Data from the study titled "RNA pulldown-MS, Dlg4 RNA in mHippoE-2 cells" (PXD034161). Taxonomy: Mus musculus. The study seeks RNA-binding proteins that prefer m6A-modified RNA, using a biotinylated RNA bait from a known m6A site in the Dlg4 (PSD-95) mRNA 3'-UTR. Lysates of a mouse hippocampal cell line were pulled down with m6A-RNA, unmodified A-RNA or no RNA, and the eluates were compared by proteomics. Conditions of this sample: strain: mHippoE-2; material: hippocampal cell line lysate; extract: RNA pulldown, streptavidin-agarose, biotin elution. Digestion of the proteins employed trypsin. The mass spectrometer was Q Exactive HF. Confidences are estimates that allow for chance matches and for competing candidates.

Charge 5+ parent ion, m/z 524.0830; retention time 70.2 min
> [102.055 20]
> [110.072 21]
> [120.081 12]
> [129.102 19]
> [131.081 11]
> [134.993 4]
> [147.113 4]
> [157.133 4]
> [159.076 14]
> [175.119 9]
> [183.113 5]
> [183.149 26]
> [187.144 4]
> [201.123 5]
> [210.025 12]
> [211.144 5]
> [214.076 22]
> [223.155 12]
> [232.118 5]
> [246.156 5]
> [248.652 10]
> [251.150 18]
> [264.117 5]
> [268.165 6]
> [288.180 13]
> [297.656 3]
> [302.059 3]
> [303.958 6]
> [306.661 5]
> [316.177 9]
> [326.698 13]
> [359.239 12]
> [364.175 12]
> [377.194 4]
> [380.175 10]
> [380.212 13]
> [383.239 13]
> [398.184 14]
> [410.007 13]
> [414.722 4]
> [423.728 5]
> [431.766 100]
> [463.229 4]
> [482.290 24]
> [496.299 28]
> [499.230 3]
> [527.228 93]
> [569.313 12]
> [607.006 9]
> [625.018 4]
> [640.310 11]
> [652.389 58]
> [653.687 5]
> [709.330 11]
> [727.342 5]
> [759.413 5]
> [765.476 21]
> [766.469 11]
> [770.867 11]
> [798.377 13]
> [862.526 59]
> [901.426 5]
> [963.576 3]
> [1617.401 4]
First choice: HLM[+15.9949]ELSALDKQEELTPLGVHLAR
Confidence in the match: secure
PTMs: oxidation on M3 | Precursor error: +1.7 ppm | Matched intensity: 80% | Protein match: ATP-dependent DNA/RNA helicase DHX36 (Dhx36, Q8VHK9) | Species: Mus musculus | Order not fixed by the main ion series: H1-L2, D9-E13, G18-V19
Assigned peaks: 175.119 [y1+] | 246.156 [y2+] | 359.239 [y3+] | 496.299 [y4+] | 248.652 [y4++] | 652.389 [y6+] | 326.698 [y6++] | 765.476 [y7+] | 383.239 [y7++] | 862.526 [y8+] | 431.766 [y8++] | 288.180 [y8+++] | 963.576 [y9+] | 482.290 [y9++] | 569.313 [y15+++] | 607.006 [y16+++] | 251.150 [b2+] | 398.184 [b3+] | 527.228 [b4+] | 264.117 [b4++] | 640.310 [b5+] | 727.342 [b6+] | 364.175 [b6++] | 798.377 [b7+] | 770.867 [b13++] | 380.175 [b3-H2O+] | 463.229 [b4-CH4SO+] | 709.330 [b6-H2O+] | 223.155 [a2+] | 499.230 [a4+] | 131.081 [internal-SA-CO] | 159.076 [internal-SA] | 183.113 [internal-LS-H2O] | 183.149 [internal-PL-CO] | 201.123 [internal-LS] | 211.144 [internal-PL] | 268.165 [internal-PLG] | 102.055 [Imm-E] | 110.072 [Imm-H]